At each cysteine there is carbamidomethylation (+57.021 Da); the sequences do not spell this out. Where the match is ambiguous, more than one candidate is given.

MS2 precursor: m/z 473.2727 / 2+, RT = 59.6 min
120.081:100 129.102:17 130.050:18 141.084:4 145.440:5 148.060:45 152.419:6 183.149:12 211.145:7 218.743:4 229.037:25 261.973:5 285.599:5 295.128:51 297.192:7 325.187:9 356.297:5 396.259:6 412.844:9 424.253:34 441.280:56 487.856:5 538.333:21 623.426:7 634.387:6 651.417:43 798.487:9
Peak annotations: 148.06 -> y1; 295.13 -> y2; 441.28 -> b4; 538.33 -> b5; 651.42 -> b6; 798.49 -> b7; 130.05 -> y1-H2O; 211.15 -> b2-NH3; 424.25 -> b4-NH3; 634.39 -> b6-NH3; 623.43 -> a6; 325.19 -> int NPL; 120.08 -> Imm-F
Peptide: KVVNPLFE - 99%
Mods: none; Calculated monoisotopic mass: 944.5331 Da; Explained intensity: 78%; Bonds covered: 4 of 7; Source protein: Large ribosomal subunit protein eL8 (RPL7A, P62424); Residues: 26-33; Observed mass: 944.531 Da; Order taken from the database: K1-N4

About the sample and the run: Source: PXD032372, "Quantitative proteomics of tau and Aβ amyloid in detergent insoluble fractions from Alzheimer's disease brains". The sample is from Homo sapiens. The sample: material: frontal cortex; clinical group: Alzheimer's disease. The proteins underwent Lys-N digestion. Mass spectrometer: Orbitrap Eclipse. Fragmentation method: HCD.